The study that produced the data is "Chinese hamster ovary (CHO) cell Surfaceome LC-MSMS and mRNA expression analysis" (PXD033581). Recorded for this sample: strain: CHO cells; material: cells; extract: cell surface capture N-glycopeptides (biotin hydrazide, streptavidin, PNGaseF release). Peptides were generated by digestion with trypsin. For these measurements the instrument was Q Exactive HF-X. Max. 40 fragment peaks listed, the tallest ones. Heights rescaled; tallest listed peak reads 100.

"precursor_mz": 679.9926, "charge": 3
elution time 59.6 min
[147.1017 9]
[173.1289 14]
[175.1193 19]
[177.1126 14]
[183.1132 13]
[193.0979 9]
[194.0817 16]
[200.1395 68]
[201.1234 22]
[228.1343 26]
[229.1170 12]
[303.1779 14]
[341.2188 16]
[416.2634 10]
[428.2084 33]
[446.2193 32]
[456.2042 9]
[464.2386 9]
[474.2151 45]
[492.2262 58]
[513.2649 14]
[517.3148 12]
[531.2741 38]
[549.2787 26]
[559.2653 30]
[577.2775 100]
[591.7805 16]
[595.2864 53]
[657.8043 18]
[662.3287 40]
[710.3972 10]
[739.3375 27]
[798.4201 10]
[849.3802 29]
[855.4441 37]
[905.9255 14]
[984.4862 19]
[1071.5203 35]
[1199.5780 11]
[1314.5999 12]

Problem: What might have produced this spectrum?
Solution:
- NLLGYYN(deam)QSEGGSHTIQR | 99%

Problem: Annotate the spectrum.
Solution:
175.1193: y1
200.1395: a2
228.1343: b2
303.1779: y2
341.2188: b3
416.2634: y3
517.3148: y4
591.7805: y11-NH3^2+
657.8043: y12^2+
739.3375: y13^2+
798.4201: y7
849.3802: y15^2+
855.4441: y8
905.9255: y16^2+
984.4862: y9
1071.5203: y10
1199.5780: y11
1314.5999: y12

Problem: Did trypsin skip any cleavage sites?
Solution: None were missed.

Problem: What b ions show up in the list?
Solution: b2 and b3.

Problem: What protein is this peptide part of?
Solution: Ig-like domain-containing protein (A0A8C2LBJ2), residues 144 to 161 (other genes whose proteins hold it: 1).